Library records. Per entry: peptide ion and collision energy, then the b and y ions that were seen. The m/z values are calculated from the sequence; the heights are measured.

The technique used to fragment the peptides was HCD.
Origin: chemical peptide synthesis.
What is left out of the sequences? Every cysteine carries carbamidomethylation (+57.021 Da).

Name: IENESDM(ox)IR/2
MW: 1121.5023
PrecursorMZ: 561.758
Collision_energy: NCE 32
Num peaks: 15
175.119 133 y1
243.134 646 b2
288.203 77 y2
319.152 5 y5++
357.177 97 b3
383.674 6 y6++
435.238 135 y3
440.695 25 y7++
505.216 10 y8++
550.265 174 y4
637.297 568 y5
766.340 251 y6
835.314 3 b7
880.383 999 y7
1009.425 341 y8

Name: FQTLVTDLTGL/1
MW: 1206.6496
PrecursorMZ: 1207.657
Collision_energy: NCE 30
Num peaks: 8
276.134 999 b2
290.171 214 y3
377.182 868 b3
490.266 568 b4
589.334 331 b5
690.382 140 b6
805.409 190 b7
918.493 95 b8

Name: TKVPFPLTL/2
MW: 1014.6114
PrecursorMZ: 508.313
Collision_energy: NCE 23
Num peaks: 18
132.102 277 y1
230.150 506 b2
233.150 999 y2
329.218 477 b3
335.700 238 b6++
346.234 35 y3
392.242 183 b7++
426.271 133 b4
442.766 437 b8++
443.286 749 y4
573.340 532 b5
590.355 147 y5
670.392 91 b6
687.408 524 y6
783.476 970 b7
786.476 535 y7
884.524 359 b8
914.571 24 y8

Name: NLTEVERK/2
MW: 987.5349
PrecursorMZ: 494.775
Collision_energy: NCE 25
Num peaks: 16
147.113 48 y1
228.134 374 b2
303.214 97 y2
329.182 74 b3
381.211 273 y6++
421.722 16 b7++
432.257 52 y3
437.753 172 y7++
458.225 25 b4
531.325 133 y4
557.293 12 b5
660.367 283 y5
686.336 21 b6
761.415 999 y6
842.437 38 b7
874.499 14 y7